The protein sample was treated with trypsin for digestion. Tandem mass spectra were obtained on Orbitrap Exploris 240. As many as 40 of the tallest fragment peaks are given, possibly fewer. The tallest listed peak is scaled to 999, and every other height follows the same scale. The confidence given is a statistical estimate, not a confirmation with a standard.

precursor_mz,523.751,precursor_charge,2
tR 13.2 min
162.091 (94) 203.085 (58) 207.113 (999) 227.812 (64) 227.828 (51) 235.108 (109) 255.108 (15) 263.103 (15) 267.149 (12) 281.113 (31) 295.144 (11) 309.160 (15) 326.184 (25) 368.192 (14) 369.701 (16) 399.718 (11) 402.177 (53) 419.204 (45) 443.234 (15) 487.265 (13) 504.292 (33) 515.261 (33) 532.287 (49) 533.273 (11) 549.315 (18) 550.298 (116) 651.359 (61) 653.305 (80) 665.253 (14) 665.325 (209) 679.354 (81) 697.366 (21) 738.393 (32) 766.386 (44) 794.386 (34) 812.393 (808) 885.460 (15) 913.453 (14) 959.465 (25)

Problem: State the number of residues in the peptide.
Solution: 8 residues.

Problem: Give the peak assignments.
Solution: 207.113 is a2, 812.393 is y6, 665.325 is y5, 550.298 is y4, 235.108 is b2, 653.305 is b5, 532.287 is y4-18, 419.204 is int. FDR, 766.386 is b6, 794.386 is y6-18, 738.393 is a6, 281.113 is y2, 959.465 is y7, 263.103 is y2-18, 885.460 is a7, 913.453 is b7, 267.149 is int. FF-28, 533.273 is y4-17, 295.144 is int. FF

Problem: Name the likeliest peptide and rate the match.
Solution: SFFDRLFD
Posterior probability: 99%

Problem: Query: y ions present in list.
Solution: y2, y4, y5, y6 and y7.

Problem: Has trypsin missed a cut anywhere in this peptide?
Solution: The peptide has 1, after R5.

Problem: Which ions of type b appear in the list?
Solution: b2, b5, b6 and b7.

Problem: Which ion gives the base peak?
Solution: m/z 207.113 is a2: the first 2 residues (SF), charge 1+, minus CO.